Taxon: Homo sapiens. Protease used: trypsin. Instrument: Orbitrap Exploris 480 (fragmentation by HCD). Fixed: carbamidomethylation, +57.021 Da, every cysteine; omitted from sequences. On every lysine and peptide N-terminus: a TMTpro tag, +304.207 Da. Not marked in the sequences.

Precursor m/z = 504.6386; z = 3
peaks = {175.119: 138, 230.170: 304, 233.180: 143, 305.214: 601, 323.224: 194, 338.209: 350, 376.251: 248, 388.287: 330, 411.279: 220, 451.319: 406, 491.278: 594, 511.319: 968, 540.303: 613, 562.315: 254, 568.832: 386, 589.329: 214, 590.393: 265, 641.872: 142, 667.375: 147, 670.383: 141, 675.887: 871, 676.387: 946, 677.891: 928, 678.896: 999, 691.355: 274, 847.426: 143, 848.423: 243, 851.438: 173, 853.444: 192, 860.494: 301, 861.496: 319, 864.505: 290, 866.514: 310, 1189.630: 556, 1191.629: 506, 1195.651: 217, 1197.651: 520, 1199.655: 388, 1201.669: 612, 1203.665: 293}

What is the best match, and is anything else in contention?
ADAETLRK, probability 99%

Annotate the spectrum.
m/z 305.214: tag ion
m/z 376.251: b1
m/z 411.279: y4 2+
m/z 451.319: y1
m/z 491.278: b2
m/z 511.319: y6 2+
m/z 562.315: b3
m/z 568.832: y7 2+
m/z 590.393: y2-NH3
m/z 691.355: b4

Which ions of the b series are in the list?
b1, b2, b3 and b4.

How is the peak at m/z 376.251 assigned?
m/z 376.251 is assigned as b1, that is, the first residue (A), charge 1+.

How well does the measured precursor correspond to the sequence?
Against the calculated m/z of 504.6394, the error is -1.6 ppm.